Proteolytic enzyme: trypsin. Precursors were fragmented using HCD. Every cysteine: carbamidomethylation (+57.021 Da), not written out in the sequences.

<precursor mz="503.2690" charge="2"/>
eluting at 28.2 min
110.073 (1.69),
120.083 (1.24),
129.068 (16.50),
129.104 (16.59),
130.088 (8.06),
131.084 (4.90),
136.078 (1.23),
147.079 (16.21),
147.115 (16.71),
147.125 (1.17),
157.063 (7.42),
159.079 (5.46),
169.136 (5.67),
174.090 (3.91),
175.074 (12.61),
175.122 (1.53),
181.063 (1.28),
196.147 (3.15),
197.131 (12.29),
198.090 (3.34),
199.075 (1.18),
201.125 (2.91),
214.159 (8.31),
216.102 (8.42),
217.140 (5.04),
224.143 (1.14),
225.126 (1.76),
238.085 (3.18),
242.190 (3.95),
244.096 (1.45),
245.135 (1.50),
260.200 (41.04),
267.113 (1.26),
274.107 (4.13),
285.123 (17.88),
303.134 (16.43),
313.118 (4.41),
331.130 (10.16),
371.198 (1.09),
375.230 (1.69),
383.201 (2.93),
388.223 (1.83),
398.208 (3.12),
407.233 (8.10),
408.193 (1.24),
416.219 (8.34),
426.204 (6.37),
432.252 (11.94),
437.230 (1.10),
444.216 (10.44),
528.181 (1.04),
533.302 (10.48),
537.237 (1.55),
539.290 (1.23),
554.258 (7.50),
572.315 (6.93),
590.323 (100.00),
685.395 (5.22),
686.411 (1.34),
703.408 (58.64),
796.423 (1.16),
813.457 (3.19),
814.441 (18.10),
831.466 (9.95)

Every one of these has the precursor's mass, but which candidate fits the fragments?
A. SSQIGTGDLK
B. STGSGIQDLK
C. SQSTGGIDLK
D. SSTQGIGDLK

SSQIGTGDLK, candidate A. Number of matched b and y ions: 11 for A, 3 for B, 6 for C and 6 for D.

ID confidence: confident, 99%
Identified fragments: 129.104: y1-H2O | 130.088: y1-NH3 | 131.084: int GT-CO | 147.079: a2 | 147.115: y1 | 157.063: b2-H2O | 159.079: int GT | 175.074: b2 | 198.090: int SQ-H2O | 216.102: int SQ | 242.190: y2-H2O | 260.200: y2 | 274.107: int TGD | 285.123: b3-H2O | 303.134: b3 | 331.130: int GTGD | 375.230: y3 | 388.223: a4 | 398.208: b4-H2O | 407.233: y8-H2O++ | 416.219: b4 | 432.252: y4 | 533.302: y5 | 572.315: y6-H2O | 590.323: y6 | 685.395: y7-H2O | 703.408: y7 | 813.457: y8-H2O | 814.441: y8-NH3 | 831.466: y8